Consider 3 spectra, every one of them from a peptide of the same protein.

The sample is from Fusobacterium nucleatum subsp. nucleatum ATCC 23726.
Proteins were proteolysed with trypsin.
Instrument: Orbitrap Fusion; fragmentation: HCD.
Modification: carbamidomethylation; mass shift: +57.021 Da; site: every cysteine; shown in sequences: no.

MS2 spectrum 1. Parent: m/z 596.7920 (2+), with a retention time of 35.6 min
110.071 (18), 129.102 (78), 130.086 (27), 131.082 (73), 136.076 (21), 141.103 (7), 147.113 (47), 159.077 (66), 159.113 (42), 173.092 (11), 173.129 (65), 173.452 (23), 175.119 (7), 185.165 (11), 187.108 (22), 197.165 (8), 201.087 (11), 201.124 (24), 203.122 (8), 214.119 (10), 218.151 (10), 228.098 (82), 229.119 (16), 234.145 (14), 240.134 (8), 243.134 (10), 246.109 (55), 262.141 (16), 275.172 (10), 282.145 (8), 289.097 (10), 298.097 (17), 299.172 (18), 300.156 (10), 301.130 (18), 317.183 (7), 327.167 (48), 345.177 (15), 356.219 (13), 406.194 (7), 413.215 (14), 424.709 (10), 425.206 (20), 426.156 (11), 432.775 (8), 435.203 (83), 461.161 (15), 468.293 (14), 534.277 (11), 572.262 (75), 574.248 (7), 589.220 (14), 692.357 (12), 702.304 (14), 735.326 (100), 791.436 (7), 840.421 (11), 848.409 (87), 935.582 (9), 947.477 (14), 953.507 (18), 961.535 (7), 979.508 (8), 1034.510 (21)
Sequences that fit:
- SASVIYHCGAK | very strong, 99%
Peaks accounted for:
110.071 18 Imm-H
129.102 78 y1-H2O
130.086 27 y1-NH3
131.082 73 a2
136.076 21 Imm-Y
141.103 7 ?
147.113 47 y1
159.077 66 b2
159.113 42 int SV-CO
173.092 11 ?
173.129 65 ?
173.452 23 ?
175.119 7 ?
185.165 11 ?
187.108 22 int SV
197.165 8 ?
201.087 11 ?
201.124 24 y2-NH3
203.122 8 ?
214.119 10 ?
218.151 10 y2
228.098 82 b3-H2O
229.119 16 ?
234.145 14 ?
240.134 8 ?
243.134 10 ?
246.109 55 b3
262.141 16 ?
275.172 10 y3
282.145 8 ?
289.097 10 int CGA
298.097 17 int HC
299.172 18 ?
300.156 10 ?
301.130 18 int YH
317.183 7 a4
327.167 48 b4-H2O
345.177 15 b4
356.219 13 ?
406.194 7 ?
413.215 14 ?
424.709 10 y7++
425.206 20 ?
426.156 11 int HCGA
432.775 8 ?
435.203 83 y4
461.161 15 int YHC
468.293 14 ?
534.277 11 ?
572.262 75 y5
574.248 7 int IYHC
589.220 14 ?
692.357 12 ?
702.304 14 ?
735.326 100 y6
791.436 7 ?
840.421 11 ?
848.409 87 y7
935.582 9 ?
947.477 14 y8
953.507 18 ?
961.535 7 ?
979.508 8 ?
1034.510 21 y9

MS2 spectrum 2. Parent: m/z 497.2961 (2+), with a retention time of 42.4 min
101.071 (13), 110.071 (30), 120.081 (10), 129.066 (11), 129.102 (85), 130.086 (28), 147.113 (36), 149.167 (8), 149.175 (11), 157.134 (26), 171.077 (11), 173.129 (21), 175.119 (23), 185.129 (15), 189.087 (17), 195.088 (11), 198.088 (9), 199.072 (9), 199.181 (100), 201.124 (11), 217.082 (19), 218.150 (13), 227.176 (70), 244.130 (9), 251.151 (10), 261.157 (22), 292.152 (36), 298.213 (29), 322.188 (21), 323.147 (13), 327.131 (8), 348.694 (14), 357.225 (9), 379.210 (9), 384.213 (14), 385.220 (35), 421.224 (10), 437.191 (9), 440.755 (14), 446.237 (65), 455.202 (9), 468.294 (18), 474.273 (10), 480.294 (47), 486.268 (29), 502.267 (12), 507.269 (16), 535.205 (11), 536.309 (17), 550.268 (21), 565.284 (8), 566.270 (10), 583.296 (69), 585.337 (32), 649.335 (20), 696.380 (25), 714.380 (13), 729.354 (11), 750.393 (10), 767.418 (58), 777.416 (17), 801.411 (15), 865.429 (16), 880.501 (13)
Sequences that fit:
- LLALHGQNK | very strong, 99%
Peaks accounted for:
101.071 13 Imm-Q
110.071 30 Imm-H
120.081 10 ?
129.066 11 ?
129.102 85 y1-H2O
130.086 28 y1-NH3
147.113 36 y1
149.167 8 ?
149.175 11 ?
157.134 26 int LA-CO
171.077 11 ?
173.129 21 ?
175.119 23 ?
185.129 15 int LA
189.087 17 ?
195.088 11 int HG
198.088 9 ?
199.072 9 ?
199.181 100 a2
201.124 11 ?
217.082 19 ?
218.150 13 ?
227.176 70 b2
244.130 9 y2-NH3
251.151 10 int LH
261.157 22 y2
292.152 36 y5++
298.213 29 b3
322.188 21 int ALH
323.147 13 int HGQ
327.131 8 ?
348.694 14 y6++
357.225 9 ?
379.210 9 int ALHG
384.213 14 y7++
385.220 35 ?
421.224 10 ?
437.191 9 int HGQN
440.755 14 y8++
446.237 65 y4
455.202 9 ?
468.294 18 ?
474.273 10 ?
480.294 47 ?
486.268 29 ?
502.267 12 ?
507.269 16 ?
535.205 11 ?
536.309 17 ?
550.268 21 ?
565.284 8 ?
566.270 10 y5-NH3
583.296 69 y5
585.337 32 ?
649.335 20 ?
696.380 25 y6
714.380 13 ?
729.354 11 ?
750.393 10 y7-NH3
767.418 58 y7
777.416 17 ?
801.411 15 ?
865.429 16 ?
880.501 13 y8

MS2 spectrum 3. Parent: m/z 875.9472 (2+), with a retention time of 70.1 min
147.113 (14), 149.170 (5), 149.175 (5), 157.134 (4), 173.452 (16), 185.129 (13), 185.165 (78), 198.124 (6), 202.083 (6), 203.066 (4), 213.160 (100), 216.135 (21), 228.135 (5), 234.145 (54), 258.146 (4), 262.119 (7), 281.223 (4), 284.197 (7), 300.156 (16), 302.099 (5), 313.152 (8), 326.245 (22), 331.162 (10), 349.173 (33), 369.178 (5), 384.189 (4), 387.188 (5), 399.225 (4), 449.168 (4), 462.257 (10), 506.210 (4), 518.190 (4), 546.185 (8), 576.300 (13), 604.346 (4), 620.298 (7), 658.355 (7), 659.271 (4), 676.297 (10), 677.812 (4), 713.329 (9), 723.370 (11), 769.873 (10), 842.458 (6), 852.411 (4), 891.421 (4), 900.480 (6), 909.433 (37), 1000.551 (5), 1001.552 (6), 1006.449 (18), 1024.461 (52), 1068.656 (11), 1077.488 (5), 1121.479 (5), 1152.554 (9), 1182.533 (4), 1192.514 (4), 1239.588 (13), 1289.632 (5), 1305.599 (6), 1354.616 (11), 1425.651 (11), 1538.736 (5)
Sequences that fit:
- IVLADSKN[Deamidated]GEFNIDSK | very strong, 99%
Peaks accounted for:
147.113 14 y1
149.170 5 ?
149.175 5 ?
157.134 4 int LA-CO
173.452 16 ?
185.129 13 int LA
185.165 78 a2
198.124 6 ?
202.083 6 ?
203.066 4 int DS
213.160 100 b2
216.135 21 y2-H2O
228.135 5 int NI
234.145 54 y2
258.146 4 ?
262.119 7 int FN
281.223 4 ?
284.197 7 int VLA
300.156 16 int LAD
302.099 5 int N[Deamidated]GE
313.152 8 ?
326.245 22 b3
331.162 10 y3-H2O
349.173 33 y3
369.178 5 ?
384.189 4 ?
387.188 5 int LADS
399.225 4 int VLAD
449.168 4 int N[Deamidated]GEF
462.257 10 y4
506.210 4 ?
518.190 4 ?
546.185 8 ?
576.300 13 y5
604.346 4 ?
620.298 7 y11++
658.355 7 ?
659.271 4 ?
676.297 10 ?
677.812 4 y12++
713.329 9 y13++
723.370 11 y6
769.873 10 y14++
842.458 6 b8
852.411 4 y7
891.421 4 y8-H2O
900.480 6 ?
909.433 37 y8
1000.551 5 ?
1001.552 6 ?
1006.449 18 y9-H2O
1024.461 52 y9
1068.656 11 ?
1077.488 5 ?
1121.479 5 ?
1152.554 9 y10
1182.533 4 ?
1192.514 4 ?
1239.588 13 y11
1289.632 5 b12
1305.599 6 ?
1354.616 11 y12
1425.651 11 y13
1538.736 5 y14

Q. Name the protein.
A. DegT/DnrJ/EryC1/StrS aminotransferase family protein (HMPREF0397_1958, D5RFH3).

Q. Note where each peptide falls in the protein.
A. SASVIYHCGAK (93-103), IVLADSKNGEFNIDSK (104-119), LLALHGQNK (235-243).

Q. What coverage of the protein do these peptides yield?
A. 36/409 residues (9%).